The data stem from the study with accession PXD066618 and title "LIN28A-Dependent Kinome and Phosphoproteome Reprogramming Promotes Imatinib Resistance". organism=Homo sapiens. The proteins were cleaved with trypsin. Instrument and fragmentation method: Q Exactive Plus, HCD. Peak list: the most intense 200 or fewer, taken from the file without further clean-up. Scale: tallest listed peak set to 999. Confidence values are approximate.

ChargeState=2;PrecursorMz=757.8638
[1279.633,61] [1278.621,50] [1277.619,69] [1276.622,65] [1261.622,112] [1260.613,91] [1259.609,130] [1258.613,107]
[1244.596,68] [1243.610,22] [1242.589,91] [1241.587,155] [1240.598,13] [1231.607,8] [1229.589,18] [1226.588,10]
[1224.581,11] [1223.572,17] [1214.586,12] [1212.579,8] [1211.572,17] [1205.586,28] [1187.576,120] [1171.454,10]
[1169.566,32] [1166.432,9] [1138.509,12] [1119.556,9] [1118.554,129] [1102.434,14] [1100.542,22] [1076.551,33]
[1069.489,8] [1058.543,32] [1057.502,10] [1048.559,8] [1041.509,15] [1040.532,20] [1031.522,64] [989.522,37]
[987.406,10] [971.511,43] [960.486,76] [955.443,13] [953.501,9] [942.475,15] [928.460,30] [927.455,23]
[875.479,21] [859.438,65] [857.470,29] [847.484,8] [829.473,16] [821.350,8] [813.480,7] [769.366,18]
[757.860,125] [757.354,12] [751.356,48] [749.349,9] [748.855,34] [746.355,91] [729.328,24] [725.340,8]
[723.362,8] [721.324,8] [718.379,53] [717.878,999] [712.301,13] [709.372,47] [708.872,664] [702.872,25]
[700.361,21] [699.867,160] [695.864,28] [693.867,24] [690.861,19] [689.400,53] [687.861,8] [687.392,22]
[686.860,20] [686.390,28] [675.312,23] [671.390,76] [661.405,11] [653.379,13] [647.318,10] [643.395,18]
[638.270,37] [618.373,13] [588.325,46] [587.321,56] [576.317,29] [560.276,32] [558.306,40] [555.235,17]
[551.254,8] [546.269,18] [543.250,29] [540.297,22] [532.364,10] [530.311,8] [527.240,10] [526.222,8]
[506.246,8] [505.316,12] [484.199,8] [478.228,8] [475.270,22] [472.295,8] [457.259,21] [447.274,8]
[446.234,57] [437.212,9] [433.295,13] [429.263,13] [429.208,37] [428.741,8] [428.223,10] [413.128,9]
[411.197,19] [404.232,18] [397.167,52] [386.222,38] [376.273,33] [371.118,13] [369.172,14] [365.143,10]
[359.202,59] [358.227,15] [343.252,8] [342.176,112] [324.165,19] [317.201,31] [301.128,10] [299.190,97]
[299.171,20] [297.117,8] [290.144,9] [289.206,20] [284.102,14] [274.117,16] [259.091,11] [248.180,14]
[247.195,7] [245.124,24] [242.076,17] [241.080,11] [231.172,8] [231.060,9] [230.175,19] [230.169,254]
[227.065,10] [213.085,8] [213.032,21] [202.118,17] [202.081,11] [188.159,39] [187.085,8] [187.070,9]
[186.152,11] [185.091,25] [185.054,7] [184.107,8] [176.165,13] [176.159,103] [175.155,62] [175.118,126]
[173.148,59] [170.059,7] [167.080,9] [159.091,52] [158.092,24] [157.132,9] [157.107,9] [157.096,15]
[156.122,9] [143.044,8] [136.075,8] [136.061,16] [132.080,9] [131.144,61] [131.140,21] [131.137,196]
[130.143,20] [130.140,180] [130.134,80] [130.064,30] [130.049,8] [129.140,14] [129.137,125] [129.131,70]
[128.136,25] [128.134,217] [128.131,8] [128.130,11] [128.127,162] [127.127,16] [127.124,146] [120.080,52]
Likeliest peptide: (tmt)-S(ph)SATLWNSPSR
Confidence: good, 95%
Calculated monoisotopic mass: 1513.7129 Da
Cleavages seen: 9 of 10
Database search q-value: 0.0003
Protein: MAP7 domain-containing protein 1 (MAP7D1, Q3KQU3)
Species: Homo sapiens
Observed mass: 1513.713 Da
Interpreted peaks: 127.124 reporter ion, 127.127 reporter ion, 128.127 reporter ion, 128.130 reporter ion, 128.131 reporter ion, 128.134 reporter ion, 128.136 reporter ion, 129.131 reporter ion, 129.137 reporter ion, 129.140 reporter ion, 130.134 reporter ion, 130.140 reporter ion, 130.143 reporter ion, 131.137 reporter ion, 131.140 reporter ion, 131.144 reporter ion, 157.107 y1-H2O, 158.092 y1-NH3, 159.091 immonium W, 175.118 y1, 230.169 intact tag, 231.172 intact tag M+1, 245.124 y2-NH3, 342.176 y3-NH3, 359.202 y3, 369.172 a1, 386.222 b2-H3PO4, 397.167 b1, 428.223 y4-H2O, 429.208 y4-NH3, 446.234 y4, 457.259 b3-H3PO4, 484.199 b2, 527.240 a3, 543.250 y5-NH3, 555.235 b3, 558.306 b4-H3PO4, 560.276 y5, 638.270 b4-H2O, 671.390 b5-H3PO4, 708.872 precursor-H3PO4²⁺, 709.372 precursor-H3PO4²⁺ M+1, 729.328 y6-NH3, 746.355 y6, 748.855 precursor-H2O²⁺, 751.356 b5-H2O, 757.860 precursor²⁺, 769.366 b5, 857.470 b6-H3PO4, 859.438 y7, 927.455 a6, 942.475 y8-H2O, 955.443 b6, 960.486 y8, 971.511 b7-H3PO4, 1031.522 y9, 1058.543 b8-H3PO4, 1069.489 b7, 1100.542 y10-H2O, 1118.554 y10, 1119.556 y10 M+1, 1138.509 b8-H2O